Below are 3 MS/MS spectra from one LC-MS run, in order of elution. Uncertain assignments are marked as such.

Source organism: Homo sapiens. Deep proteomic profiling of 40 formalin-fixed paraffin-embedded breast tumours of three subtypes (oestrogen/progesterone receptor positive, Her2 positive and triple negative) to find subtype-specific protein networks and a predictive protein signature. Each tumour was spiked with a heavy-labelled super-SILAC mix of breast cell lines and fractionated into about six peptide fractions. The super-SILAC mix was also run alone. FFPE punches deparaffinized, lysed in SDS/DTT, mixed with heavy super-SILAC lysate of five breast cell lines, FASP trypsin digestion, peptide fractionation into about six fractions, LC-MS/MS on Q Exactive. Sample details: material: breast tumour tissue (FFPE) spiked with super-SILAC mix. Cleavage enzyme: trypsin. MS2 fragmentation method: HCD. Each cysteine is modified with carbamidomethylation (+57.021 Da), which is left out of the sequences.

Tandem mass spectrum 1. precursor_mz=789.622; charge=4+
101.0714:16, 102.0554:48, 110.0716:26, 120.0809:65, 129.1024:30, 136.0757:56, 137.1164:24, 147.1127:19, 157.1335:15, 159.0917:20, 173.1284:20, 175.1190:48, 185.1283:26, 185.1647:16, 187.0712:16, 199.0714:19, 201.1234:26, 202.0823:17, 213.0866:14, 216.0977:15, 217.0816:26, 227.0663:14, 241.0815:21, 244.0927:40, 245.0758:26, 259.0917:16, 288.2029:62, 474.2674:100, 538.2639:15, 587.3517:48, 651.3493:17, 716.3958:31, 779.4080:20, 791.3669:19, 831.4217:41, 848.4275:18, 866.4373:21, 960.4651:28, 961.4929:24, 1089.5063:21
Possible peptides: {"IAESHLQSISNLNEN[+0.9840]QASEEEDELGELR": "speculative", "IAESHLQSISNLN[+0.9840]ENQASEEEDELGELR": "speculative", "IAESHLQSISN[+0.9840]LNENQASEEEDELGELR": "speculative", "IAESHLQSISNLNENQ[+0.9840]ASEEEDELGELR": "speculative"}
The peaks do not settle the modification site.
Peaks accounted for (top candidate):
y4 474.2674
y2 288.2029
y1 175.1190
imm(E) 102.0554
y5 587.3517
y7 831.4217
NE internal 244.0927
y6 716.3958
y8 960.4651
imm(H) 110.0716
EN[+0.9840] internal 245.0758
b2 185.1283
ES internal 217.0816
SI internal 201.1234
EE-H2O internal 241.0815
y9 1089.5063
b8 866.4373
SI-CO internal 173.1284
b7 779.4080
ES-H2O internal 199.0714
b8-H2O 848.4275
SN internal 202.0823
b6 651.3493
EE internal 259.0917
imm(Q) 101.0714
GE internal 187.0712
a2 157.1335
b5 538.2639
QS internal 216.0977
EN[+0.9840]-H2O internal 227.0663

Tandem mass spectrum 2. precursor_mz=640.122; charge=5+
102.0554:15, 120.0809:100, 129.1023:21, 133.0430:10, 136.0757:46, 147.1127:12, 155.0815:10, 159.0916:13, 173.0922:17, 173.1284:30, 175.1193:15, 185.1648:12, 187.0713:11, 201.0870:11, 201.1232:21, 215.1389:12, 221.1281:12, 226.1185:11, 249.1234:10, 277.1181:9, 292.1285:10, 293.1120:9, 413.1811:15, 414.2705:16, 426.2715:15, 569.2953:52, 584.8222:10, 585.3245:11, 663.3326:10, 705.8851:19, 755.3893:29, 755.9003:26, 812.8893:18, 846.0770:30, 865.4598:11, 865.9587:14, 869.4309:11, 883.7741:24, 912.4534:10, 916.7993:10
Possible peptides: {"EAFTVIDQNRDGIIDKEDLRDTFAAMGR": "good"}
Order taken from the database: E1-A2, F3-T4, D7-I13, D15-D18, L19-G27
Peaks accounted for:
imm(F) 120.0809
y10 2+ 569.2953
TV-CO internal 173.1284
y22 3+ 846.0770
y23 3+ 883.7741
TV internal 201.1232
y14 2+ 812.8893
a2 173.0922
a1 102.0554
y1 175.1193
FT-CO internal 221.1281
y15 2+ 869.4309
b2 201.0870
FT internal 249.1234
y24 3+ 916.7993

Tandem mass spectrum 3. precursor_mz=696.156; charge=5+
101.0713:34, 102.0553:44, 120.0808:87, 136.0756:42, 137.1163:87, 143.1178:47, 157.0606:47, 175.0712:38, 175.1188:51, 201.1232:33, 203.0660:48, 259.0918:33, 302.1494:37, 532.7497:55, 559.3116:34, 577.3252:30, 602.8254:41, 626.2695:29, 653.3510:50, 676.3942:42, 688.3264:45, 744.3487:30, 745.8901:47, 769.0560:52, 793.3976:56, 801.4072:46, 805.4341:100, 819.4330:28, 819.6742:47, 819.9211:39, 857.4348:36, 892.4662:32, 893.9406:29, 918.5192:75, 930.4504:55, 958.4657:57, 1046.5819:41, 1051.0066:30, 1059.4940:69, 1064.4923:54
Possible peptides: {"SDLSRELEEISERLEEAGGATSAQIEMNKKR": "firm"}
Order taken from the database: S1-D2, L3-E6, S11-E15, M27-K30
Peaks accounted for:
y6 805.4341
y7 918.5192
b9 1059.4940
b16 2+ 958.4657
b8 930.4504
y21 3+ 769.0560
y1 175.1188
y11 2+ 653.3510
b2 203.0660
y14 2+ 745.8901
b7 801.4072
b6 688.3264
imm(E) 102.0553
y5 676.3942
y8 1046.5819
y10 2+ 602.8254
a2 175.0712
imm(Q) 101.0713
y9 2+ 559.3116
EE internal 259.0918
LS internal 201.1232
b19 2+ 1051.0066
b15 2+ 893.9406